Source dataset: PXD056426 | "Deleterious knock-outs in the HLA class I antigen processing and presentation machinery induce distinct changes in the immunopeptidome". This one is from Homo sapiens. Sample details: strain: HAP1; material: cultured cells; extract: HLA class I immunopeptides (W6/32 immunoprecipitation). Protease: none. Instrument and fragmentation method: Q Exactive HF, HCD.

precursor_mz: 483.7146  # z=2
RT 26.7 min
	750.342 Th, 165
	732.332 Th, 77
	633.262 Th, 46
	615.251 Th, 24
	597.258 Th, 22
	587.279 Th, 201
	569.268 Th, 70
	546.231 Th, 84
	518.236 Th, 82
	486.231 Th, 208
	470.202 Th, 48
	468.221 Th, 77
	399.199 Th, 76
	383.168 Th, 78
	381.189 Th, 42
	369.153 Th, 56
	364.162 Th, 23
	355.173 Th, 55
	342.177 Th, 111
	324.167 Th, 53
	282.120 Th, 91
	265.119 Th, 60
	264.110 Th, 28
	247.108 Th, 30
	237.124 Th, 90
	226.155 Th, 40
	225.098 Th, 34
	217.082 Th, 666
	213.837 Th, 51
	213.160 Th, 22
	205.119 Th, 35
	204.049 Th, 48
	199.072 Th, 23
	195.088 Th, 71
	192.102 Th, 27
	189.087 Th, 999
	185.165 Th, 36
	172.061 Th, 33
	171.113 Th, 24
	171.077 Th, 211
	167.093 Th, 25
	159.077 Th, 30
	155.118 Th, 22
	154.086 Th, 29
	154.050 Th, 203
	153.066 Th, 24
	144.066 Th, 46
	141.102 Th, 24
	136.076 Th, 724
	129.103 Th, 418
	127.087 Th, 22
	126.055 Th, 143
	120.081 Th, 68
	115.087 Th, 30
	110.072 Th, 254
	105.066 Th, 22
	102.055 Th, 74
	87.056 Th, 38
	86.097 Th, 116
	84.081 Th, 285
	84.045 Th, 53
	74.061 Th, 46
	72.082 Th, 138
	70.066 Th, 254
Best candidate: SEYTSGHSV [99%]
Modified residues: none | Chemical formula: C40H59N11O17 | Monoisotopic mass: 965.4090 Da | Matched intensity: 64% | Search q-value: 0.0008 | Protein match: Zinc finger protein 711 (ZNF711, Q9Y462) | Residues: 268-276 | Residues whose order the peaks leave open: S1-E2, S8-V9
Interpreted peaks:
- 72.082: Imm-V
- 74.061: Imm-T
- 84.045: Imm-E-H2O
- 102.055: Imm-E
- 110.072: Imm-H
- 136.076: Imm-Y
- 167.093: GH-CO internal
- 189.087: a2
- 195.088: GH internal
- 199.072: b2-H2O
- 205.119: y2
- 217.082: b2
- 225.098: HS internal
- 237.124: YT-CO internal
- 247.108: YT-H2O internal
- 264.110: SGH-H2O internal
- 265.119: YT internal
- 282.120: SGH internal
- 324.167: y3-H2O
- 342.177: y3
- 369.153: SGHS internal
- 381.189: y4-H2O
- 383.168: TSGH internal
- 399.199: y4
- 468.221: y5-H2O
- 486.231: y5
- 569.268: y6-H2O
- 587.279: y6
- 732.332: y7-H2O
- 750.342: y7